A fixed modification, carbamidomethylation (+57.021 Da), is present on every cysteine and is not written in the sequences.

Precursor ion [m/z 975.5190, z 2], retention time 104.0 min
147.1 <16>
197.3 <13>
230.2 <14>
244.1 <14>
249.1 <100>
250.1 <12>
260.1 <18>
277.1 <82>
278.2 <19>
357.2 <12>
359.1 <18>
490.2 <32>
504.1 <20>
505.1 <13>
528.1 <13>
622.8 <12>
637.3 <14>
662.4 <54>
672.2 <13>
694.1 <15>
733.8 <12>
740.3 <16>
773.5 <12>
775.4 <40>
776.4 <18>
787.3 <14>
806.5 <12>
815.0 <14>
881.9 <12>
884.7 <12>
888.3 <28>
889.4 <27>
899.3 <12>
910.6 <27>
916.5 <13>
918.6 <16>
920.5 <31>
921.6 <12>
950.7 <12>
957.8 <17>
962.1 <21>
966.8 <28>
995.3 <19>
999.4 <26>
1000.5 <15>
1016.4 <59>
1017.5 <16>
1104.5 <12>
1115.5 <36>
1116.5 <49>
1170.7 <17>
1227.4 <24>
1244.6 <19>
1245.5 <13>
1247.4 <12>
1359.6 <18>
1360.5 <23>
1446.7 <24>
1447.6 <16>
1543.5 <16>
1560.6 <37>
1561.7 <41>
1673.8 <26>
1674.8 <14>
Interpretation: YIINSDEVQLLGDMVLK
Reliability: confident, 99%
Alternative assignments: -
Elemental formula: C87H144N20O28S; Calculated mass: 1949.0180 Da; Cleavages seen: 14 of 16; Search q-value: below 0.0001; Protein match: Nucleoid-associated protein (HMPREF0389_00064, D6GR60); Location: 180-196; Organism: Filifactor alocis; Observed mass: 1949.023 Da
Explained peaks: 249.1 (a2); 277.1 (b2); 1016.4 (y9); 662.4 (y6); 1561.7 (y14 13C); 775.4 (y7); 1560.6 (y14); 1115.5 (y10); 490.2 (y4); 966.8 (precursor-H2O^2); 888.3 (y8); 1673.8 (y15); 1446.7 (y13); 504.1 (b4); 1244.6 (y11); 359.1 (y3); 260.1 (y2); 1359.6 (y12); 776.4 (y7 13C); 147.1 (y1); 1017.5 (y9 13C); 1447.6 (y13 13C); 1674.8 (y15 13C); 1245.5 (y11 13C); 622.8 (y11^2)

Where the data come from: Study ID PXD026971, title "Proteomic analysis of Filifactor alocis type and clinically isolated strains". Sample organism: Filifactor alocis. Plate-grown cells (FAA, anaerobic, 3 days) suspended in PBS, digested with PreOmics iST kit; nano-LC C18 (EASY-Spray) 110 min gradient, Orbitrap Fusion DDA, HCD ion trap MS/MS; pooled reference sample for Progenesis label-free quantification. Sample details: material: cells; medium: fastidious anaerobe agar; time: 3 days; extract: tryptic digest (PreOmics iST). The enzyme used for digestion was trypsin. MS instrument: Orbitrap Fusion | fragmentation: HCD. Fragment m/z values are accurate only to about 0.5.